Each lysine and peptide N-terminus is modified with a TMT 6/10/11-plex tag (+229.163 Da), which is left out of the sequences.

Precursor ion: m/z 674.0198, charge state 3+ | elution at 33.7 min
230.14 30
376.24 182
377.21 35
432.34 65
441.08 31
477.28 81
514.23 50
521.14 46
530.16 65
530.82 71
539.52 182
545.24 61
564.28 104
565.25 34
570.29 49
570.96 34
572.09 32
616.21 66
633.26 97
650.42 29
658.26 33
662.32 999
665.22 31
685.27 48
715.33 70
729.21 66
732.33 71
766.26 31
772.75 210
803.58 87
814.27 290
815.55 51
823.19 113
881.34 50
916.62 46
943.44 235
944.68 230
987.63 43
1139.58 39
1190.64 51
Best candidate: NDILEEPVDSDSTK 99%
Modifications: only the fixed ones
Molecular formula: C80[13C]8H144N18[15N]2O33
Calculated monoisotopic mass: 2019.0414 Da
Bond coverage: 7 of 13
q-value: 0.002
From protein: Zinc finger protein 644 (ZNF644, Q9H582)
Protein's organism: Homo sapiens
Precursor neutral mass: 2019.038 Da
Residues whose order the peaks leave open: N1-L4, P7-V8, S10-D11
Ion assignments: y1 (376.24), y2 (477.28), y3 (564.28), y5 (766.26), y6 (881.34), y8²⁺ (539.52), b4 (685.27), b6 (943.44), b8 (1139.58), b8²⁺ (570.29), b13²⁺ (823.19), b10-H2O²⁺ or y4-NH3 (662.32), b5 or b13-H2O²⁺ (814.27), y1 isotope (377.21), y3 isotope (565.25)

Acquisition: The sample was prepared from Homo sapiens. The sample: material: nuclear lysate; extract: streptavidin enrichment of biotin-tagged chromatin proteins. Protease: trypsin. Measured on LTQ Orbitrap (CID). Low-resolution MS/MS; allow 0.5 m/z on fragment masses.